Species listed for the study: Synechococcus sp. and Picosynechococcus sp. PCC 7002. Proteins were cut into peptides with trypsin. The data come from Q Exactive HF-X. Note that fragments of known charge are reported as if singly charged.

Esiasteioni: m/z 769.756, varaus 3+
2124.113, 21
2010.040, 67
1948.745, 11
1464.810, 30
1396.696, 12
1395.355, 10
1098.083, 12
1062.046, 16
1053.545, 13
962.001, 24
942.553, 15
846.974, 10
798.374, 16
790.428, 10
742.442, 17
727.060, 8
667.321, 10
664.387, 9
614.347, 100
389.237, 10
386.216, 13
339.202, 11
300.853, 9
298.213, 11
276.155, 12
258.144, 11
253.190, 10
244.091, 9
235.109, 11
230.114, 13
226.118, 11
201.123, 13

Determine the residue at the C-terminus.
Lysine (K).

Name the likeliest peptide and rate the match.
LALSTELDHGSLQSLKPQLEK
ID confidence: 99%

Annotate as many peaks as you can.
201.123 (internal LS); 226.118 (internal PQ); 258.144 (y2-H2O+); 276.155 (y2+); 298.213 (b3+); 339.202 (internal PQL); 389.237 (y3+); 614.347 (y5+); 664.387 (y12++); 742.442 (y6+); 790.428 (y14++); 846.974 (y15++); 942.553 (y8+); 962.001 (y17++); 1053.545 (y19-NH3++); 1464.810 (y13+); 2010.040 (y18+)

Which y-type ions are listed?
y2, y3, y5, y6, y8, y12, y13, y14, y15, y17 and y18.

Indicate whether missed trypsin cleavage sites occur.
None present.

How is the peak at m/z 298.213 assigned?
The ion at m/z 298.213 is b3+, corresponding to the first 3 residues (LAL), charge 1+.